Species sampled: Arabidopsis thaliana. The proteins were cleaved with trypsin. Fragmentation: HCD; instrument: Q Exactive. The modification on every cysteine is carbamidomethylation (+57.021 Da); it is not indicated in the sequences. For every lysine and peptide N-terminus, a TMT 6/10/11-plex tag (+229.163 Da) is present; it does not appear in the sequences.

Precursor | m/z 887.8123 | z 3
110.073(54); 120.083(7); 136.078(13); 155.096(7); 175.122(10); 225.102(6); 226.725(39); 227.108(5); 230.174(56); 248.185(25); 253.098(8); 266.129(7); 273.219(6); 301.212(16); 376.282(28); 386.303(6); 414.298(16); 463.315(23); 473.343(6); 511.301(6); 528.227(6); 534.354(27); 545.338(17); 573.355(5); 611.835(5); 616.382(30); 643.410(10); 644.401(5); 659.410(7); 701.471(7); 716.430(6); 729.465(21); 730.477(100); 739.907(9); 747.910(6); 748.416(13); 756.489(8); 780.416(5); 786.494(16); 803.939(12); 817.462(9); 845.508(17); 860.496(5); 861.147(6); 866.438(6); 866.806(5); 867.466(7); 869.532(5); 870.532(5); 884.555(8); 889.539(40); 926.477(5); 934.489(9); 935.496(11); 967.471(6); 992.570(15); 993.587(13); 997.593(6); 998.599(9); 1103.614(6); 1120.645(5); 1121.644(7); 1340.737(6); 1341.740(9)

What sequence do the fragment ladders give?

A precursor at m/z 887.8123 with charge 3+ means a neutral mass of 2660.415 Da.

y series | from C-terminus | start H2O + H+ (19.018):
y1 376.282: +357.264 = K(+229.16)
y2 463.315: +87.033 = S
y3 534.354: +71.039 = A
y5 730.477: +196.123 = a gap consistent with P + V
y6 845.508: +115.031 = D
y7 992.570: +147.062 = F
y8 1120.645: +128.075 = Q
Going from the last y ion to the whole peptide (MH+): 1540.78 = an open gap

b series, read from the N-terminus, starting from a proton (1.007):
b1 301.212: +300.205 = A with the terminal +229.16
b2 414.298: +113.086 = L/I
b3 545.338: +131.040 = M
b4 616.382: +71.044 = A
b5 729.465: +113.083 = L/I
b6 786.494: +57.029 = G

Between the cleavages of b 786.494 and y 1120.645, by the precursor mass: 755.29 = an open gap

These singly charged ions give only part of the sequence: ALMALG(755.29 Da)QFD(196.123 Da)ASK. Any L could be I.

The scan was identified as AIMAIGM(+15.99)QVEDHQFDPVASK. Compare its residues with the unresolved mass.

- M(+15.99)QVEDH: calculated 755.291, observed 755.29
- PV: calculated 196.121, observed 196.123
Peptide mass: 2660.371 Da (calculated).

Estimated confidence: secure
Ions assigned: 110.073 = H immonium | 120.083 = F immonium | 225.102 = int DH-CO | 230.174 = tag ion | 253.098 = int DH | 266.129 = int HQ | 273.219 = a_1+ | 301.212 = b_1+ | 376.282 = y_1+ | 386.303 = a_2+ | 414.298 = b_2+ | 463.315 = y_2+ | 528.227 = int DHQF | 534.354 = y_3+ | 545.338 = b_3+ | 616.382 = b_4+ | 701.471 = a_5+ | 729.465 = b_5+ | 730.477 = y_5+ | 786.494 = b_6+ | 845.508 = y_6+ | 869.532 = b_7-CH4SO+ | 870.532 = b_7-CH4SO+ iso1 | 992.570 = y_7+ | 993.587 = y_7+ iso1 | 997.593 = b_8-CH4SO+ | 1103.614 = y_8-NH3+ | 1120.645 = y_8+ | 1121.644 = y_8+ iso1 | 1340.737 = b_11-CH4SO+ | 1341.740 = b_11-CH4SO+ iso1